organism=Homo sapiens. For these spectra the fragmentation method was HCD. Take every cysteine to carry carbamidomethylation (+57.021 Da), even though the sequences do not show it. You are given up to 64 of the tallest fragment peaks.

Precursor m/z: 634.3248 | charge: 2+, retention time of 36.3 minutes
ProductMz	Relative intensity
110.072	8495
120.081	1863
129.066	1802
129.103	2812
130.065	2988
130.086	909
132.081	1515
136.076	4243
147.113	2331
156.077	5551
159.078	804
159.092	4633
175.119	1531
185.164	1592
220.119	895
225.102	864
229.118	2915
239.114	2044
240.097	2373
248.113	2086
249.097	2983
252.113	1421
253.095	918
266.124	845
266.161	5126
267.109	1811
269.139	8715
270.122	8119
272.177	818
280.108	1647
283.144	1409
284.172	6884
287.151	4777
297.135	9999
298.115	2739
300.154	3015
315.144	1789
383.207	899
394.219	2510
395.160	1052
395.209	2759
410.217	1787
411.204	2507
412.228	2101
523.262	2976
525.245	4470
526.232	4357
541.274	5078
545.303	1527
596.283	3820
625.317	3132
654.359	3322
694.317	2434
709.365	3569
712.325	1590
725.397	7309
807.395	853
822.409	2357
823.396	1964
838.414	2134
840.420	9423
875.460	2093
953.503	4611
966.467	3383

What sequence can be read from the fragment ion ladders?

The precursor has m/z 634.3248 and charge 2+, which gives a neutral mass of 1266.635 Da.

y ions: C-terminus first, starting mass water plus a proton (19.018):
y1 147.113: +128.095 = K
y2 284.172: +137.059 = H
y3 412.228: +128.056 = Q
y4 541.274: +129.046 = E
y5 654.359: +113.085 = L/I
y6 725.397: +71.038 = A
y7 840.420: +115.023 = D
y8 953.503: +113.083 = L/I
What remains between the final y ion and the whole peptide (MH+)? 314.14 = tentatively Q + W, order unknown

Combined: [gap 314.14]LDALEQHK. These steps give only the mass of each gap. Mass does not tell L from I, so L stands for either.

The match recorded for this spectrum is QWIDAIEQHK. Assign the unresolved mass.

Gap 314.14 -> QW (314.138)
Total: 1266.636 Da calculated, 1266.635 Da from the precursor.

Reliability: 99%
Peak identities: Imm-H (110.072) | y1-H2O (129.103) | y1-NH3 (130.086) | y1 (147.113) | Imm-W (159.092) | internal ID (229.118) | internal QH (266.124) | y2-H2O (266.161) | y2 (284.172) | a2 (287.151) | b2-H2O (297.135) | b2-NH3 (298.115) | internal IDA (300.154) | b2 (315.144) | y3-H2O (394.219) | y3-NH3 (395.209) | b3-H2O (410.217) | b3-NH3 (411.204) | y3 (412.228) | y4-H2O (523.262) | b4-H2O (525.245) | b4-NH3 (526.232) | y4 (541.274) | b5-H2O (596.283) | p-H2O²⁺ (625.317) | y5 (654.359) | b6-H2O (709.365) | y6 (725.397) | y7-H2O (822.409) | y7-NH3 (823.396) | b7-H2O (838.414) | y7 (840.420) | y8 (953.503) | b8-H2O (966.467)